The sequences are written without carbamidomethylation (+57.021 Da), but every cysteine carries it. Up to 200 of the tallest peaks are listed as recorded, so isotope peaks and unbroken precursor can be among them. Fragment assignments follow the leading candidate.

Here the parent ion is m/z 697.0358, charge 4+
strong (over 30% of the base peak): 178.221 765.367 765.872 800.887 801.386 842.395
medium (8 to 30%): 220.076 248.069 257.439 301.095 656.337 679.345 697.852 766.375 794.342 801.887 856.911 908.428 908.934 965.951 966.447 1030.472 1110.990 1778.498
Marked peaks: y6 (842.395), y9++ (656.337), y11++ (765.367), y12++ (800.887), y14++ (908.428), y15++ (965.951), y16++ (1030.472), b2 (248.069), b3-H2O (301.095), a2 (220.076), y11++ M+1 (765.872), y11++ M+2 (766.375), y12++ M+1 (801.386), y12++ M+2 (801.887), y14++ M+1 (908.934), y15++ M+1 (966.447)
Candidate sequences:
1) CSASCCEDSQASMK[GG]QVHQCIER, 90%
Molecular formula: C105H173N37O42S5; Calculated monoisotopic mass: 2784.1142 Da; Error: -0.1 ppm; Taxon: Homo sapiens; Observed mass: 2784.114 Da; Order taken from the database: C1-S2, A3-C6, S9-Q10, S12-M13, K14-V16, H17-R22

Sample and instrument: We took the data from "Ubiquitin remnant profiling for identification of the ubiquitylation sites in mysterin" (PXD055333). The sample originates from Homo sapiens. Experimental condition: strain: HEK293T; material: cells; extract: K-ε-GG ubiquitin remnant peptide enrichment. Cleavage enzyme: trypsin. Spectra from Orbitrap Fusion Lumos, fragmentation method HCD.